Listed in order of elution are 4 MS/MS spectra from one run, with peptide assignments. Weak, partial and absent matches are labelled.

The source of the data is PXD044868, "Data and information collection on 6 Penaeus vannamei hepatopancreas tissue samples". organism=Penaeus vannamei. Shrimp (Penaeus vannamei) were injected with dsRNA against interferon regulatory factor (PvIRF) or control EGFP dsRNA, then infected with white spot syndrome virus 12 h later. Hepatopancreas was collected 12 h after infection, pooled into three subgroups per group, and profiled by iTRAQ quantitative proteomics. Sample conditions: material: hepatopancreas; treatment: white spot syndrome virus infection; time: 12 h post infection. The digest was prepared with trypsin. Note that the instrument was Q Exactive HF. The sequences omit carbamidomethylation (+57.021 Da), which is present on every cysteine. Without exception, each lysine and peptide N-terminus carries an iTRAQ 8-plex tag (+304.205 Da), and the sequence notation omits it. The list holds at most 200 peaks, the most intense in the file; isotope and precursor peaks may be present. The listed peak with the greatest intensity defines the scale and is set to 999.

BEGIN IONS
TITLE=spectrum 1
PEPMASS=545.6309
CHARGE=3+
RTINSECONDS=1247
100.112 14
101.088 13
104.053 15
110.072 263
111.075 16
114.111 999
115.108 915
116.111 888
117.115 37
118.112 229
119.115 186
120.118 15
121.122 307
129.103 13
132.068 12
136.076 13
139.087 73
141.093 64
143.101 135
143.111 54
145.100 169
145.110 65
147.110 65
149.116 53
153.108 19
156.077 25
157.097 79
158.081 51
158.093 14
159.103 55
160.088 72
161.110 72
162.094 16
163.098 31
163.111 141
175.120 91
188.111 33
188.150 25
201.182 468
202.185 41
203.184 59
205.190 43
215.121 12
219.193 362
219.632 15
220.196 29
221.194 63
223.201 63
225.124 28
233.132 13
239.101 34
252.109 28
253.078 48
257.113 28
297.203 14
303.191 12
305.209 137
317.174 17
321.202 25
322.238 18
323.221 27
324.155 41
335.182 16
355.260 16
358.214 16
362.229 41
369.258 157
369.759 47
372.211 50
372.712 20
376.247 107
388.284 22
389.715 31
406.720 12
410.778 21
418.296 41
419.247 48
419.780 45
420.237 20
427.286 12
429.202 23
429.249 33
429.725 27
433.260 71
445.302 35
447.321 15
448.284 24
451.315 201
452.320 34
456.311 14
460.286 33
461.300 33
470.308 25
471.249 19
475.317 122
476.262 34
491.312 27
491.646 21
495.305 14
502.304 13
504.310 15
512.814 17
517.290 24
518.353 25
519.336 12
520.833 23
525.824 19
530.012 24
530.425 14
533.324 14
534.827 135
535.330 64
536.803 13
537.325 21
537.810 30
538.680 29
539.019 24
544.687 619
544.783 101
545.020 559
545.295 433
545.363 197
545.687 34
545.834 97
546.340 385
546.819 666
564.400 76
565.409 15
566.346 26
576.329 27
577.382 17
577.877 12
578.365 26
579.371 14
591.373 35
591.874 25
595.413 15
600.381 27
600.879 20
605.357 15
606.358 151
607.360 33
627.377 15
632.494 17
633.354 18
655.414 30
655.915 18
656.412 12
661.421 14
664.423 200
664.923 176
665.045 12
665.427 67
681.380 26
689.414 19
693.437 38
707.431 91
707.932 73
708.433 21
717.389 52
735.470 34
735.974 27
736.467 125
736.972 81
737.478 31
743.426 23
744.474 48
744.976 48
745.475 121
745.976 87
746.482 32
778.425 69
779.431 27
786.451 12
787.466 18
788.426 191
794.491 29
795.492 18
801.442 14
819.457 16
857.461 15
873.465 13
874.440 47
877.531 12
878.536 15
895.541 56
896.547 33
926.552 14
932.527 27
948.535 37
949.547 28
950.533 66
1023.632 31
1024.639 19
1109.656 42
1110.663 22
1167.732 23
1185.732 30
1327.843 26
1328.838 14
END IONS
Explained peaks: 114.11 -> tag reporter; 115.11 -> tag reporter; 116.11 -> tag reporter; 121.12 -> tag reporter; 110.07 -> Imm-H; 118.11 -> tag reporter; 451.32 -> y1; 119.12 -> tag reporter; 606.36 -> b3; 305.21 -> whole tag; 475.32 -> b2; 376.25 -> b1; 778.43 -> y4; 372.21 -> b4++; 874.44 -> y5-H2O; 117.12 -> tag reporter; 452.32 -> y1 M+1; 607.36 -> b3 M+1; 389.72 -> y4++; 779.43 -> y4 M+1; 578.37 -> a3; 681.38 -> y3; 566.35 -> y2; 743.43 -> b4; 372.71 -> b4++ M+1; 111.08 -> Imm-H M+1; 447.32 -> a2; 104.05 -> Imm-M; 120.12 -> tag reporter; 857.46 -> b5; 579.37 -> a3 M+1
Best match: AVMHNPDDK [confident, 98%]
Residues the ladder does not order: none

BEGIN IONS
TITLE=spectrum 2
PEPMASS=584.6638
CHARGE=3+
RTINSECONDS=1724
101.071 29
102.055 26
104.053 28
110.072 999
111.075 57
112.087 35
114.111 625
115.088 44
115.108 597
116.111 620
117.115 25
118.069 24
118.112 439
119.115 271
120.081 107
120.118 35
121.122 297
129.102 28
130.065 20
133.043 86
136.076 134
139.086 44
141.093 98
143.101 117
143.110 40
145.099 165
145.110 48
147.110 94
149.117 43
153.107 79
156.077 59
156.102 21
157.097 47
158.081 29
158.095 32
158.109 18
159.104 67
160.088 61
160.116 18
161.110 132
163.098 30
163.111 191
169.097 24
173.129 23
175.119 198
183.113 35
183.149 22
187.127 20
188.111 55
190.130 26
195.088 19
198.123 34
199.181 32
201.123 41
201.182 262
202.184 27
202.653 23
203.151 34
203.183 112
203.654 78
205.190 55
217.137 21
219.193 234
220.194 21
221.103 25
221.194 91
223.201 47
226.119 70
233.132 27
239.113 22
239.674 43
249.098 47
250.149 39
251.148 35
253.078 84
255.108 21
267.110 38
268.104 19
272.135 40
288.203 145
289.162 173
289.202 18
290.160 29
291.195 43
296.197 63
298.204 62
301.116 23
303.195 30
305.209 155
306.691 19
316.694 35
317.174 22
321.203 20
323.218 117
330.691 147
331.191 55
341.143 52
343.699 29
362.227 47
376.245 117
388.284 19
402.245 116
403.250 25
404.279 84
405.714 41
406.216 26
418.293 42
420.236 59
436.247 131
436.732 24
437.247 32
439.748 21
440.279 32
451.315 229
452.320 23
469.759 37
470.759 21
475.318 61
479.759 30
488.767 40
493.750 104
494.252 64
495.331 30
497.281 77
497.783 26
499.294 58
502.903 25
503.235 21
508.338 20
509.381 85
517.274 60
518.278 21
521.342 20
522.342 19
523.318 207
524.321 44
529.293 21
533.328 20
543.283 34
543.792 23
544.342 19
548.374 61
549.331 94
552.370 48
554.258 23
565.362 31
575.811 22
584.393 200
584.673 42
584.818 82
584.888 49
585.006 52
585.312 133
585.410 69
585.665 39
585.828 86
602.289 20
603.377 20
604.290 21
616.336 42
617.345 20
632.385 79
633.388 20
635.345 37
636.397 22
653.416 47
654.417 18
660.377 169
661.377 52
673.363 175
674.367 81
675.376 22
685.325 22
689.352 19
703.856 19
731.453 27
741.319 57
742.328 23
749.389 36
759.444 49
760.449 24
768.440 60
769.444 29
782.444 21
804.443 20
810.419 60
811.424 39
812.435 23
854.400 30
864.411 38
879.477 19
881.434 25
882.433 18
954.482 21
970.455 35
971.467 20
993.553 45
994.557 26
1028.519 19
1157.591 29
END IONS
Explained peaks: 110.07 -> Imm-H; 114.11 -> tag reporter; 116.11 -> tag reporter; 115.11 -> tag reporter; 118.11 -> tag reporter; 121.12 -> tag reporter; 119.12 -> tag reporter; 451.32 -> y1; 523.32 -> b2; 660.38 -> b3; 330.69 -> b3++; 376.25 -> b1; 632.39 -> a3; 497.28 -> y6++; 768.44 -> y4; 111.08 -> Imm-H M+1; 331.19 -> b3++ M+1; 661.38 -> b3 M+1; 341.14 -> int PQD; 759.44 -> b4; 552.37 -> y2; 653.42 -> y3; 993.55 -> y6; 524.32 -> b2 M+1; 488.77 -> y6-NH3++; 120.12 -> tag reporter; 495.33 -> a2; 101.07 -> Imm-Q; 769.44 -> y4 M+1; 731.45 -> a4; 497.78 -> y6++ M+1; 994.56 -> y6 M+1; 117.12 -> tag reporter; 760.45 -> b4 M+1; 452.32 -> y1 M+1; 636.40 -> y3-NH3; 439.75 -> y5-H2O++; 633.39 -> a3 M+1; 879.48 -> y5-NH3; 654.42 -> y3 M+1
Best match: AFHVPQDTTK [fairly confident, 90%]
Residues the ladder does not order: P5-Q6

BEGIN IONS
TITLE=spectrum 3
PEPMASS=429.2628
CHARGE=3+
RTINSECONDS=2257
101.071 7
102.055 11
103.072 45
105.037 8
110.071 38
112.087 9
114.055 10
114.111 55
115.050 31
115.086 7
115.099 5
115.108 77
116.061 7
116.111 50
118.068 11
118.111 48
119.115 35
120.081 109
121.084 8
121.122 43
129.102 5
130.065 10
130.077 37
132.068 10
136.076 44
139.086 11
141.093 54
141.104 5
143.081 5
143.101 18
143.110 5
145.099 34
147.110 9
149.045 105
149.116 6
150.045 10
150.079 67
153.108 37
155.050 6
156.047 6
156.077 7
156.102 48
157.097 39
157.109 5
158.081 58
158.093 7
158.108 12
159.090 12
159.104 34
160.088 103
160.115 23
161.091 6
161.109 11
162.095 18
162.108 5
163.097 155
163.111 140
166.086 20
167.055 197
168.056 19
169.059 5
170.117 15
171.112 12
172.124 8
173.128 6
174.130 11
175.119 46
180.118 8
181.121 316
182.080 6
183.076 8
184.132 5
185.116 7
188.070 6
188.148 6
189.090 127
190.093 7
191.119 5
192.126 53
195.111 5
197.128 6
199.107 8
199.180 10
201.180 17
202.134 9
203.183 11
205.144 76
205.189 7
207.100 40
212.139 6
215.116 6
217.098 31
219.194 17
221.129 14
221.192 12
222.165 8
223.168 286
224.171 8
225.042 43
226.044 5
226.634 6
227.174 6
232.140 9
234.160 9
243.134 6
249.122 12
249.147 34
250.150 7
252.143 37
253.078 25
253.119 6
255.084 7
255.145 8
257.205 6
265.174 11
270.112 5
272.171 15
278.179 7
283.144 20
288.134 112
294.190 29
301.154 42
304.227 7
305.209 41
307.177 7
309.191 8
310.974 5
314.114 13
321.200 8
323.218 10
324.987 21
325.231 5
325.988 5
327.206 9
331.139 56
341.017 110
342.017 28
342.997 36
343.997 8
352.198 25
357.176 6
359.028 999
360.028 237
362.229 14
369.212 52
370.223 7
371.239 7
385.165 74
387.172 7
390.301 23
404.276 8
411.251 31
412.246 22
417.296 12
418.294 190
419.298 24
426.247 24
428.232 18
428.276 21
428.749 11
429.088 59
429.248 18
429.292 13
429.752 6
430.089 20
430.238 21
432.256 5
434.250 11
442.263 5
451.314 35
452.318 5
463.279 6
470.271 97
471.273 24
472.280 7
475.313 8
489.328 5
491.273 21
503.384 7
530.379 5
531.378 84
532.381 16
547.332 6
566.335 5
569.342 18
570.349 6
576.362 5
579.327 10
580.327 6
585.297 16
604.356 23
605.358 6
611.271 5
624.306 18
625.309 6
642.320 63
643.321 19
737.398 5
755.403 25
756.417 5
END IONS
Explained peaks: 418.29 -> b1; 470.27 -> y4; 531.38 -> b2; 115.11 -> tag reporter; 642.32 -> y6; 114.11 -> tag reporter; 116.11 -> tag reporter; 118.11 -> tag reporter; 175.12 -> y1; 121.12 -> tag reporter; 119.12 -> tag reporter; 755.40 -> y7; 352.20 -> y3-NH3; 471.27 -> y4 M+1; 419.30 -> b1 M+1; 390.30 -> a1; 643.32 -> y6 M+1; 624.31 -> y6-H2O; 532.38 -> b2 M+1; 585.30 -> y5; 272.17 -> y2; 112.09 -> Imm-R-NH3; 255.15 -> y2-NH3; 185.12 -> y3++; 472.28 -> y4 M+2; 503.38 -> a2; 158.09 -> y1-NH3; 625.31 -> y6-H2O M+1; 226.63 -> y4-H2O++; 737.40 -> y7-H2O; 157.11 -> y1-H2O
Best match: IILGDTPPR [fairly confident, 90%]
Residues the ladder does not order: none

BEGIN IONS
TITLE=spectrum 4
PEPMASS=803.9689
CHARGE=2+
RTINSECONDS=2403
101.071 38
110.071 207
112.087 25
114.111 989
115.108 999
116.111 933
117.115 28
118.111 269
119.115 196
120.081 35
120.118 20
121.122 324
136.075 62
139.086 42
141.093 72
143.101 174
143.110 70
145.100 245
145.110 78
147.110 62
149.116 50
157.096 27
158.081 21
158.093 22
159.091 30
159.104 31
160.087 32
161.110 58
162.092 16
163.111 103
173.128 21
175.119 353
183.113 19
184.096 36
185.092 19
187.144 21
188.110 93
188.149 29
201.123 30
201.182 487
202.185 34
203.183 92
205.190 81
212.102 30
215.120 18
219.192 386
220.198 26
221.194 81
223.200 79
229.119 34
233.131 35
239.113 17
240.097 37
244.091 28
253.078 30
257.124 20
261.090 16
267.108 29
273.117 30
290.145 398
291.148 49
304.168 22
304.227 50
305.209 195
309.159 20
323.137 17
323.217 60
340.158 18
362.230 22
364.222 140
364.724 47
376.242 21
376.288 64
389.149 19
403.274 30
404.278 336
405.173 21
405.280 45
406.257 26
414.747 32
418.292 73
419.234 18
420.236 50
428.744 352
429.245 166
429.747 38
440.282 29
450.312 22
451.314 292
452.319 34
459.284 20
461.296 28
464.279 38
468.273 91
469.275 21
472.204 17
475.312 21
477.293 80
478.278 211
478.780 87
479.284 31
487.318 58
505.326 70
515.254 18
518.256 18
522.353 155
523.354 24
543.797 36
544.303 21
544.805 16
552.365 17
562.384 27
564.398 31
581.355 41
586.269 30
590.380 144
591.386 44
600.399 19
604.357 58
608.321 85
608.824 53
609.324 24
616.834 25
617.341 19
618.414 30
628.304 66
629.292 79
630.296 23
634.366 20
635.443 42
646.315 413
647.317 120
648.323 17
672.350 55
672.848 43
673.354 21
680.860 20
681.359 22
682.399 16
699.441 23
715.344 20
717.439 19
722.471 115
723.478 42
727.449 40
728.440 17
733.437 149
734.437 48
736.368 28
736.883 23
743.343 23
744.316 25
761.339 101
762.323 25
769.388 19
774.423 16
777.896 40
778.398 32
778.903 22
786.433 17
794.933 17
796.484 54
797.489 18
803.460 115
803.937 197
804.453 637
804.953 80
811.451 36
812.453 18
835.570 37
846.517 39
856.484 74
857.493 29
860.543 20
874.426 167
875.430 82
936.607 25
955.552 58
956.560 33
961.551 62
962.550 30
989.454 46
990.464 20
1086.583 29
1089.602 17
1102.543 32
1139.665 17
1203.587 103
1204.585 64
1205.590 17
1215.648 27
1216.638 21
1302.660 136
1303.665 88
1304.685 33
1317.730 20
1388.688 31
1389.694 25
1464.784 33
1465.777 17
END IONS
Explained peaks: none made
Best match: none found